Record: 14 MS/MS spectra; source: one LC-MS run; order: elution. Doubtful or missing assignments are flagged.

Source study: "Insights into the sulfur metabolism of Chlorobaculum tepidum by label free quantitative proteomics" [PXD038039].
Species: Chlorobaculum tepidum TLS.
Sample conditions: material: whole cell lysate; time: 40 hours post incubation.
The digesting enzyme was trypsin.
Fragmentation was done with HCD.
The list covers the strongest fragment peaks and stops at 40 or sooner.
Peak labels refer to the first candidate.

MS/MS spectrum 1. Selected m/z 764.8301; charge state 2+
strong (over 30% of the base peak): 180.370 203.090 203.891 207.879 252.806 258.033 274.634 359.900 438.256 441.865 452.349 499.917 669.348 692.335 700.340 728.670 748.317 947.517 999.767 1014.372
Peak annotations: none
Likeliest peptide: unknown

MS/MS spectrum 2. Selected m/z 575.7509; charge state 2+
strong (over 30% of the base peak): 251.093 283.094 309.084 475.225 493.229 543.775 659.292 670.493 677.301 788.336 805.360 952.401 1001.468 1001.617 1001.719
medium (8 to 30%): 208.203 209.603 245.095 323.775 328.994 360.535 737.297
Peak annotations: none
Likeliest peptide: no reliable match

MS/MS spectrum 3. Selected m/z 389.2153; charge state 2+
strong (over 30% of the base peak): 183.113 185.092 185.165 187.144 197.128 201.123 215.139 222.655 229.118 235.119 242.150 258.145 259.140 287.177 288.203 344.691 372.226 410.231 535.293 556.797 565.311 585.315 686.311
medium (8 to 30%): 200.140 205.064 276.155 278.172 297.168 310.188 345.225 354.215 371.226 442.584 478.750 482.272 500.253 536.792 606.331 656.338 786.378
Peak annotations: none
Likeliest peptide: none found

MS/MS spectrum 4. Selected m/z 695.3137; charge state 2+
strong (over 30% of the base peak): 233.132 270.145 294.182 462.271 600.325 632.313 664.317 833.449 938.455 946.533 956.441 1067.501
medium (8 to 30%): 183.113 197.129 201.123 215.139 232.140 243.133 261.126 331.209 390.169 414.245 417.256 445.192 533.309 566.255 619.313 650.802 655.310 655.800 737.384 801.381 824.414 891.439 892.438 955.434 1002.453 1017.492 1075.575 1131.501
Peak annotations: none
Likeliest peptide: unassigned

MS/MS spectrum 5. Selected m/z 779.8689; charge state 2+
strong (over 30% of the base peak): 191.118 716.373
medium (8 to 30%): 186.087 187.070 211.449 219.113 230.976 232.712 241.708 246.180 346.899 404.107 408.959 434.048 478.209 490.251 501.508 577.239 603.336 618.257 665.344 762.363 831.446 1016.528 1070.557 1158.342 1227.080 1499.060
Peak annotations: none
Likeliest peptide: no confident match

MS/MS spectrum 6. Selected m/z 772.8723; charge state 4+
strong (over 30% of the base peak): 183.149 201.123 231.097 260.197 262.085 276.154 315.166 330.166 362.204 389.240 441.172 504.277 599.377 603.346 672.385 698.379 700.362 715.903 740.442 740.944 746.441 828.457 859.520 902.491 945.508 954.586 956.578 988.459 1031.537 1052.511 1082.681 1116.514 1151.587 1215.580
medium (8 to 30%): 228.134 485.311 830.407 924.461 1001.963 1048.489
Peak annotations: none
Likeliest peptide: unassigned

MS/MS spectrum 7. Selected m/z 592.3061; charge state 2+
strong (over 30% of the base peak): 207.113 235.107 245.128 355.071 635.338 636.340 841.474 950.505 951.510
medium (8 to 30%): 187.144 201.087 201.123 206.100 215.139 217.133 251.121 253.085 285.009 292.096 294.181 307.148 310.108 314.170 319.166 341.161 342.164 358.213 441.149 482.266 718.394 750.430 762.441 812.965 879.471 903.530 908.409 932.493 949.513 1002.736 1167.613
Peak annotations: none
Likeliest peptide: unknown

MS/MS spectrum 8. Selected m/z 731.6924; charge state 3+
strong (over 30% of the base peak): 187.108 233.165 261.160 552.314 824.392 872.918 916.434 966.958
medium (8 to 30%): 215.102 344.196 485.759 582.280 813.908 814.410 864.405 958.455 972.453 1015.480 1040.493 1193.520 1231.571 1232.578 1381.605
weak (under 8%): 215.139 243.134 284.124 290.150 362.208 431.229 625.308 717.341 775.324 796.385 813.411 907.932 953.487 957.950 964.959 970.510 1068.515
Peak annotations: none
Likeliest peptide: none found

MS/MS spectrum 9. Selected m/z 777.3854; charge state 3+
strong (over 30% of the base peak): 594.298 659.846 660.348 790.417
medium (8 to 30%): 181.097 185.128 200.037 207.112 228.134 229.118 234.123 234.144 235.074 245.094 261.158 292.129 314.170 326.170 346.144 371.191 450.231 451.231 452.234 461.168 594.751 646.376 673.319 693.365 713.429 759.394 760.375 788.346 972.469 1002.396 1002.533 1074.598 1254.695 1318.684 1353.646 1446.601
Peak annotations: none
Likeliest peptide: no reliable match
A peptide near this m/z would explain some peaks: AIETSLHWQETGWPVTFGNR, charge 3, m/z 777.05; its peaks: b2 185.128, b3 314.170, y5 594.298, y6 693.365, y7 790.417, b12 1353.646

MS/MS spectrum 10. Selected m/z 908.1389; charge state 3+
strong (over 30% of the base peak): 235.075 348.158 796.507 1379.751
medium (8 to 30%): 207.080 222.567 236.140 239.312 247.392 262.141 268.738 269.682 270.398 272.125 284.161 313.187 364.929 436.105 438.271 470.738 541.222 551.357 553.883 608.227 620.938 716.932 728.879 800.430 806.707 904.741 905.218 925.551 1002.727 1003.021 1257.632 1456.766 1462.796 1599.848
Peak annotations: none
Likeliest peptide: no confident match

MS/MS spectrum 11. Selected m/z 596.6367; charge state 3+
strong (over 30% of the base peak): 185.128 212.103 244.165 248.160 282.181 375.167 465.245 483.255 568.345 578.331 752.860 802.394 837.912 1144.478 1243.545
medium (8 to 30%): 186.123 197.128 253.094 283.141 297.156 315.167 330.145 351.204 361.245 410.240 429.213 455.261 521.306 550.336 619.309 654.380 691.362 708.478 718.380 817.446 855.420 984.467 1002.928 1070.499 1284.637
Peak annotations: none
Likeliest peptide: no reliable match

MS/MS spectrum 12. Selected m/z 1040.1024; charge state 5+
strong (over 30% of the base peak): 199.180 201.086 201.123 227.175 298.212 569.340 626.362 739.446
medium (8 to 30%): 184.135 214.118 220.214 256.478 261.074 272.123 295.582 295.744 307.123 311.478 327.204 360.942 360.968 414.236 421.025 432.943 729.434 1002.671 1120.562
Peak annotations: none
Likeliest peptide: unassigned

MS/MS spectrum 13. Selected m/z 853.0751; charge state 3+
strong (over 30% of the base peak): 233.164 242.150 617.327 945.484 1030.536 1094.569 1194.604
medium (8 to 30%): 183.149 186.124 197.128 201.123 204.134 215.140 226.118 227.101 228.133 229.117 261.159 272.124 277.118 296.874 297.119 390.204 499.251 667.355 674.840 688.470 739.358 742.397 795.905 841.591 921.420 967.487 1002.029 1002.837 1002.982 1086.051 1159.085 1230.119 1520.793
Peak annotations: none
Likeliest peptide: no reliable match

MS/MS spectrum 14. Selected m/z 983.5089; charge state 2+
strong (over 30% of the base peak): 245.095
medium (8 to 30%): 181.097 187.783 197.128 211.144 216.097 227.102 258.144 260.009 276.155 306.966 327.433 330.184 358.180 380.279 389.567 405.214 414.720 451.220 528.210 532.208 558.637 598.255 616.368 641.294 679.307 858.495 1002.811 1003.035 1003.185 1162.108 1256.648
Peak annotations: none
Likeliest peptide: none found